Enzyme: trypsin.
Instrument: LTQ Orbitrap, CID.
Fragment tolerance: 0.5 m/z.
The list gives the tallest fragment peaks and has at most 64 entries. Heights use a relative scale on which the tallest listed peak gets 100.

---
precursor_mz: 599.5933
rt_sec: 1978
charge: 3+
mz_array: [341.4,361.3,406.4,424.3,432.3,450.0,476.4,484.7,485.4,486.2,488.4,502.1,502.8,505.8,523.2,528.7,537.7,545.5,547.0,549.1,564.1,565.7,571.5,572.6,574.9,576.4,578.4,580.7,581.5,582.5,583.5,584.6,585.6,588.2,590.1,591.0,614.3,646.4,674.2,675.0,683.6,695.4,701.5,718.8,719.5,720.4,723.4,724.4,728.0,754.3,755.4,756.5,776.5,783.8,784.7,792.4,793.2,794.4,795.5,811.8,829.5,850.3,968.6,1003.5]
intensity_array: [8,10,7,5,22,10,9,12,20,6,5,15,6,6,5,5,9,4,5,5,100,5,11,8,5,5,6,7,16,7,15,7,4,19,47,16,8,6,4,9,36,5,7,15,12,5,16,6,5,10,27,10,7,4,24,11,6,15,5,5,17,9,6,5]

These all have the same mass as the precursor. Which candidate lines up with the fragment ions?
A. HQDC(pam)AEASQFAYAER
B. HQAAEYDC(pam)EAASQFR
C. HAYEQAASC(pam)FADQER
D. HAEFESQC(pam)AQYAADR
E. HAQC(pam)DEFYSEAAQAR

D
Matches (b and y ions) = 4 for A, 6 for B, 8 for C, 18 for D and 5 for E.

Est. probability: 0.90
Assigned peaks: y3 (361.3), y4 (432.3), y8^2 (484.7), b9^2 (537.7), y10-H2O^2 (583.5), b5 (614.3), b11^2 (683.6), b12^2 (718.8), y6 (723.4), y6 13C (724.4), b13^2 (754.3), y7 (794.4), y7 13C (795.5), b7 (829.5), y8 (968.6), b8 (1003.5)